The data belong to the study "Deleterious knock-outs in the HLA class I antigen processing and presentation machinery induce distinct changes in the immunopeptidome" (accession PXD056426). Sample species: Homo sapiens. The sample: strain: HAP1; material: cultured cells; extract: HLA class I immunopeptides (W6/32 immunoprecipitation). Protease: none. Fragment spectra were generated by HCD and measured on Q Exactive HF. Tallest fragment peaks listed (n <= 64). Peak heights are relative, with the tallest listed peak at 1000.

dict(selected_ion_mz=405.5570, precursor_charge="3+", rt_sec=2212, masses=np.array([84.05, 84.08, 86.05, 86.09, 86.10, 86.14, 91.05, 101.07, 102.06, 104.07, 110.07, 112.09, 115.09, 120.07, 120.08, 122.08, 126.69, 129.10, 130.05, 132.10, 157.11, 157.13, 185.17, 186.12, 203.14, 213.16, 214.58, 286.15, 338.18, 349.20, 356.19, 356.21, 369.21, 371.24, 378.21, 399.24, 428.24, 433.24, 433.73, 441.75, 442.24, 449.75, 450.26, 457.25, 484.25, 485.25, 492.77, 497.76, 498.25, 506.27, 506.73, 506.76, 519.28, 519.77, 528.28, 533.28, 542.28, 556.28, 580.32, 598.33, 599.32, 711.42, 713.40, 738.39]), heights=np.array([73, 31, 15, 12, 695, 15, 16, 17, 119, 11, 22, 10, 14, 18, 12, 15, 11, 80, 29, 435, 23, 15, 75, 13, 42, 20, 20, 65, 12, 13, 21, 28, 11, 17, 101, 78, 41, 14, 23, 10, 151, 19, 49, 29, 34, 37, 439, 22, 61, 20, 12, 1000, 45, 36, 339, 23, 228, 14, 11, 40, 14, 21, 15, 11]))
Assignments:
506.76 b8++
86.10 imm(L/I)
132.10 y1
528.28 b4
542.28 b9++
442.24 b7++
102.06 imm(E)
378.21 b6++
399.24 b3
84.05 imm(E-H2O)
286.15 b2
498.25 b8-NH3++
203.14 y2
598.33 y5-H2O
485.25 int. EARQ
533.28 b9-H2O++
433.73 b7-NH3++
497.76 b8-H2O++
101.07 imm(Q)
371.24 a3
433.24 b7-H2O++
738.39 b6-NH3
369.21 b6-H2O++
112.09 imm(R-NH3)
Candidates, best first: {"RELEARQEAL": "99%"}
Chemical formula: C50H87N17O18
Theoretical neutral mass: 1213.6415 Da
Intensity explained: 73%
Bond coverage: 7 of 9
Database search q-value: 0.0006
Measured neutral mass: 1213.649 Da
Order taken from the database: R1-E2, A5-R6